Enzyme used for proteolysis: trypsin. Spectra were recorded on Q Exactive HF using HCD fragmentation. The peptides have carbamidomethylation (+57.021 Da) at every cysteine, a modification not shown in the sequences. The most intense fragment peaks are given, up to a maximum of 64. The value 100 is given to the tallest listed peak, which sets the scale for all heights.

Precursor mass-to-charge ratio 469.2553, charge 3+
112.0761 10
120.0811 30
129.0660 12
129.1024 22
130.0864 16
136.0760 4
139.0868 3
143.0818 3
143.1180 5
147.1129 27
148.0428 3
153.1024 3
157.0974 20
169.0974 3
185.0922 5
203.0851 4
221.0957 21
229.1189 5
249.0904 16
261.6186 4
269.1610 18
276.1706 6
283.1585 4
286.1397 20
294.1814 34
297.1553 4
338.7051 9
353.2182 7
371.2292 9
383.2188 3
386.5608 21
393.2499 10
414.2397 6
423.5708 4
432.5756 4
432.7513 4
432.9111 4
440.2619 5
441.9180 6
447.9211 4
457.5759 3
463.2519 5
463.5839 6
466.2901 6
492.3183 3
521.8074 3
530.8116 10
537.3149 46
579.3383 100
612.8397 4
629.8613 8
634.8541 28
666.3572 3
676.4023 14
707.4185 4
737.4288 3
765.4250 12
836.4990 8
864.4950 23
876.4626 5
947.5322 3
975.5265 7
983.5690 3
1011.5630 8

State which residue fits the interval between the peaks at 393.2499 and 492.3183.
The gap amounts to 99.0684; the matching residue is valine (V) at residue mass 99.0684.

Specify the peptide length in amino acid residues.
12 residues in total.

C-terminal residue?
Lysine (K)

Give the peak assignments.
y1 +K 147.1129, y2 +F 294.1814, y3 +V 393.2499, y4 +V 492.3183, y6 +PS 676.4023, y6^2 338.7051, y8^2 +RV 466.2901, y9^2 +E 530.8116, y10^2 +P 579.3383, y10^3 386.5608, y11^2 +T 629.8613, b2 +M[+15.9949]T 249.0904, y1-H2O 129.1024, y1-NH3 130.0864, y2-H2O 276.1706, y9-H2O^2 521.8074, b2-CH4SO 185.0922, b6-CH4SO 666.3572, a2 221.0957, precursor-CH4SO^3 447.9211, precursor-H2O^3 463.2519, precursor-NH3^3 463.5839, Imm-F 120.0811

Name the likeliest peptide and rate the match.
M[+15.9949]TPERVPSVVFK
Confidence in the match: 0.99
Likely interfering peptide: LDGIPPAPR, charge 2, m/z 468.27; its peaks: b2 229.1189, b3 286.1397, y4 440.2619, y5 537.3149, y7 707.4185